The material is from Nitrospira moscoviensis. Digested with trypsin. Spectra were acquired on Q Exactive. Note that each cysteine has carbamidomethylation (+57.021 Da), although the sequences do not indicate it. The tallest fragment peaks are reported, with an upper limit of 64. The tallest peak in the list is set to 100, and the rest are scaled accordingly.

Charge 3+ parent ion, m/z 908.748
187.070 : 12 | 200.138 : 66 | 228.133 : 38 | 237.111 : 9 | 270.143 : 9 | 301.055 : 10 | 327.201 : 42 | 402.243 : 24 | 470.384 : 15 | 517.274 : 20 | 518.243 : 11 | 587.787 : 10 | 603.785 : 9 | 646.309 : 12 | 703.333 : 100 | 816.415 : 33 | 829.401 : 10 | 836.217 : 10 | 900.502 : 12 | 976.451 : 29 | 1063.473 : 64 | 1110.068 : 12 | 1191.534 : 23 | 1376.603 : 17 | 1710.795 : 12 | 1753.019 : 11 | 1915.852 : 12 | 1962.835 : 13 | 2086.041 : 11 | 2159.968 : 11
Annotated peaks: 402.243 (y3); 517.274 (y4); 646.309 (y5); 703.333 (y6); 816.415 (y7); 976.451 (y8); 1063.473 (y9); 1191.534 (y10); 1376.603 (y12); 228.133 (b2); 327.201 (b3); 200.138 (a2); 187.070 (int(GE))
Call: NLVSGIGQSCFGGANAQSCLGEDNLR
Conf.: high
Mods: only the fixed ones | Elemental formula: C110H178N36O41S2 | Share of listed intensity explained: 72% | Protein match: Iron(III) dicitrate transport protein FecA (fecA, A0A0K2G9R9) | Species: Nitrospira moscoviensis | Observed mass: 2723.222 Da